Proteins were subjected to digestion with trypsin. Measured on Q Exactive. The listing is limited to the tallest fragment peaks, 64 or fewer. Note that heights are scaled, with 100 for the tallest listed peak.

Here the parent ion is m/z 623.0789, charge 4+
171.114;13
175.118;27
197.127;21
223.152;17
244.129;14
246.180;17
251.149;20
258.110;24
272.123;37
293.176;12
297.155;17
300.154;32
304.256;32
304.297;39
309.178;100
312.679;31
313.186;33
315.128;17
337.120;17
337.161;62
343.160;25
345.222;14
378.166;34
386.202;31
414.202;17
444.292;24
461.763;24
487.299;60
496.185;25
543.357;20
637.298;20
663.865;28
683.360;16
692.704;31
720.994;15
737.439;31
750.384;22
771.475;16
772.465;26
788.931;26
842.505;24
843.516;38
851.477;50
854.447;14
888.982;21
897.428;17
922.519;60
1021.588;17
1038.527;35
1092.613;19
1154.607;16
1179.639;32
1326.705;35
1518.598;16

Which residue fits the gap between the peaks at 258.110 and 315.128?
The match is glycine (G): gap 57.018, residue mass 57.021.

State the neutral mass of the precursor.
2488.286 Da, which is the difference m/z − 1.00728 multiplied by 4.

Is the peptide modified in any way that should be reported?
No, none.

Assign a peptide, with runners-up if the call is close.
1. AADGVADLAEHLFSAVANLHAQLR (very strong, 99%)

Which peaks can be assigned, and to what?
175.118 y1
258.110 b3
272.123 internal-DGV
300.154 internal-ADL
312.679 y5++
313.186 internal-AQL
315.128 b4
337.161 internal-HAQ
343.160 internal-ADGV
386.202 a5
414.202 b5
461.763 y8++
487.299 y4
663.865 y12++
692.704 y19+++
737.439 y6
788.931 y14++
851.477 y7
888.982 y16++
922.519 y8
1021.588 y9
1092.613 y10
1179.639 y11
1326.705 y12

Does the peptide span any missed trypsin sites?
Zero missed sites.